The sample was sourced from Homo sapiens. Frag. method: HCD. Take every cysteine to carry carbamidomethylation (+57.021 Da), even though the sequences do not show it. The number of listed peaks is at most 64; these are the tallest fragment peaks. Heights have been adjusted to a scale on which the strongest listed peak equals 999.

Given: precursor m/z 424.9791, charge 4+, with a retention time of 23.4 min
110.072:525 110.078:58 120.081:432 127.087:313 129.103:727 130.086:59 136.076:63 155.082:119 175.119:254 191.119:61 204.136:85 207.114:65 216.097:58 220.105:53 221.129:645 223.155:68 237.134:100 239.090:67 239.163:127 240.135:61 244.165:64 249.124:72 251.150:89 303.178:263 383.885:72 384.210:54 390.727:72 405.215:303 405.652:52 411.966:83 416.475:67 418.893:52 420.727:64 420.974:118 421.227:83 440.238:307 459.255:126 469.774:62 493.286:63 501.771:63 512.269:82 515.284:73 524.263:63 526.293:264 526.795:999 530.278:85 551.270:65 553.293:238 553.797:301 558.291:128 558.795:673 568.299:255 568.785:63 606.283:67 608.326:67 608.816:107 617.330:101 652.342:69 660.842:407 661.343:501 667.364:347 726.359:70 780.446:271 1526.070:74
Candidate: KTFSQSTHLVQHQR [99%]
Modified residues: none; Precursor error: +4.0 ppm; Explained intensity: 43%; Cleavages seen: 10 of 13; Order not shown by the fragments: K1-F3, S6-T7
Peak labels: 110.072 immonium H | 120.081 immonium F | 175.119 y1 | 303.178 y2 | 390.727 y6^2+ | 420.727 prec-17^4+ | 420.974 prec-17^4+ isotope | 421.227 prec-17^4+ 2nd isotope | 440.238 y3 | 459.255 y7^2+ | 551.270 y4-17 | 553.293 y9^2+ | 553.797 y9^2+ isotope | 568.299 y4 | 608.326 y10-18^2+ | 608.816 y10-17^2+ | 617.330 y10^2+ | 660.842 y11^2+ | 661.343 y11^2+ isotope | 667.364 y5 | 780.446 y6